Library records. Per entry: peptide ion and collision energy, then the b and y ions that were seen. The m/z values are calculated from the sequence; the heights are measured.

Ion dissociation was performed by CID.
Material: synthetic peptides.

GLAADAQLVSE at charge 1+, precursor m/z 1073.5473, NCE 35
428.214|2 [b5]
499.251|2 [b6]
575.304|2 [y5]
627.310|7 [b7]
646.341|1 [y6]
740.394|27 [b8]
832.405|2 [y8]
839.462|100 [b9]
903.442|3 [y9]
926.494|27 [b10]

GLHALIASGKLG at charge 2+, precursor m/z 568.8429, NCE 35
189.123|4 [y2]
266.658|2 [y6++]
303.192|3 [b6++]
308.172|12 [b3]
317.218|2 [y3]
323.200|2 [y7++]
338.711|1 [b7++]
374.240|14 [y4]
379.209|13 [b4]
379.742|2 [y8++]
415.261|1 [y9++]
461.272|24 [y5]
474.785|34 [b10++]
483.790|47 [y10++]
492.293|26 [b5]
531.327|100 [b11++]
532.309|29 [y6]
540.332|56 [y11++]
605.377|30 [b6]
645.393|21 [y7]
676.414|20 [b7]
758.477|19 [y8]
763.446|20 [b8]
820.468|8 [b9]
829.514|18 [y9]
948.562|23 [b10]
966.573|2 [y10]

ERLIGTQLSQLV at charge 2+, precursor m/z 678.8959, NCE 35
231.170|4 [y2]
286.151|2 [b2]
359.229|2 [y3]
399.235|4 [b3]
446.261|6 [y4]
456.269|2 [b8++]
499.785|4 [b9++]
512.319|15 [b4]
559.345|6 [y5]
563.814|47 [b10++]
569.341|7 [b5]
614.375|5 [y11++]
620.356|100 [b11++]
670.388|21 [b6]
687.404|2 [y6]
788.451|2 [y7]
798.447|7 [b7]
845.473|8 [y8]
911.531|16 [b8]
958.557|4 [y9]
998.563|7 [b9]
1071.641|2 [y10]
1126.621|18 [b10]

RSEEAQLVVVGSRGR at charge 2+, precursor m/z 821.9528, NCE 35
373.183|2 [b3]
457.241|1 [b8++]
502.226|3 [b4]
635.865|2 [y12++]
700.386|3 [y13++]
701.321|1 [b6]
706.386|2 [b13++]
734.897|15 [b14++]
743.902|100 [y14++]
814.405|14 [b7]
1012.542|2 [b9]
1111.611|1 [b10]
1141.680|3 [y11]
1270.723|2 [y12]
1468.787|2 [b14]

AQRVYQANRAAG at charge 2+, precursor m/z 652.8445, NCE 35
200.103|4 [b2]
356.204|19 [b3]
374.215|9 [y4]
455.272|13 [b4]
466.241|5 [b8++]
488.258|15 [y5]
544.291|100 [b9++]
553.297|23 [y10++]
559.295|34 [y6]
579.810|16 [b10++]
615.329|26 [b11++]
617.326|11 [y11++]
618.336|22 [b5]
687.353|26 [y7]
746.394|35 [b6]
817.432|29 [b7]
850.417|75 [y8]
931.474|18 [b8]
949.485|71 [y9]
1105.586|1 [y10]

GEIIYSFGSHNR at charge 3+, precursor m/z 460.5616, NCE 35
187.071|8 [b2]
300.155|8 [b3]
359.175|2 [y6++]
402.691|4 [y7++]
413.239|5 [b4]
484.223|40 [y8++]
540.765|42 [y9++]
576.303|2 [b5]
597.307|100 [y10++]

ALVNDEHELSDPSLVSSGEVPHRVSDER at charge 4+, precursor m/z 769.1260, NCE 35
304.162|13 [y2]
485.571|1 [y13+++]
498.254|5 [y8++]
511.251|2 [b9++]
513.267|2 [b5]
547.789|4 [y9++]
554.767|2 [b10++]
556.288|2 [y15+++]
585.299|1 [y16+++]
605.289|1 [y5]
612.281|13 [b11++]
612.310|6 [y10++]
640.821|31 [y11++]
642.309|10 [b6]
655.992|5 [y18+++]
660.807|3 [b12++]
684.337|28 [y12++]
685.003|11 [y19+++]
704.323|12 [b13++]
727.853|100 [y13++]
760.865|12 [b14++]
761.390|5 [y6]
777.387|13 [y14++]
779.368|3 [b7]
810.399|24 [b15++]
811.398|9 [y22+++]
833.929|12 [y15++]
853.915|4 [b16++]
854.412|9 [y23+++]
856.761|1 [b24+++]
877.445|9 [y16++]
885.772|1 [b25+++]
892.755|1 [y24+++]
897.431|4 [b17++]
898.449|2 [y7]
908.411|2 [b8]
924.114|13 [b26+++]
925.942|28 [b18++]
930.769|18 [y25+++]
963.792|41 [y26+++]
967.128|3 [b27+++]
983.485|4 [y18++]
990.463|2 [b19++]
1001.487|1 [y27+++]
1021.495|5 [b9]
1027.001|3 [y19++]
1039.997|3 [b20++]
1108.527|4 [b10]
1223.613|15 [y10]
1407.639|1 [b13]

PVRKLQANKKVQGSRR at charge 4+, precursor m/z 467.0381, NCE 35
175.119|11 [y1]
197.128|5 [b2]
209.630|2 [y3++]
238.140|1 [y4++]
241.166|2 [b4++]
277.503|1 [y7+++]
297.708|5 [b5++]
302.170|5 [y5++]
320.202|2 [y8+++]
331.220|3 [y2]
345.886|1 [b9+++]
351.704|18 [y6++]
353.230|17 [b3]
358.216|4 [y9+++]
361.737|5 [b6++]
381.895|9 [y10+++]
388.584|22 [b10+++]
397.256|11 [b7++]
415.751|48 [y7++]
418.252|13 [y3]
421.607|12 [b11+++]
424.581|3 [y11+++]
454.277|19 [b8++]
475.274|5 [y4]
479.799|19 [y8++]
481.325|9 [b4]
483.300|2 [b13+++]
504.974|8 [y13+++]
512.311|4 [b14+++]
518.325|12 [b9++]
536.820|24 [y9++]
557.008|100 [y14+++]
564.344|71 [b15+++]
572.339|46 [y10++]
582.372|13 [b10++]
590.031|56 [y15+++]
594.409|8 [b5]
603.332|5 [y5]
631.906|5 [b11++]
636.368|12 [y11++]
692.910|4 [y12++]
695.936|2 [b12++]
702.401|3 [y6]
722.467|4 [b6]
724.446|2 [b13++]
756.958|2 [y13++]
767.962|1 [b14++]
793.504|2 [b7]
907.547|3 [b8]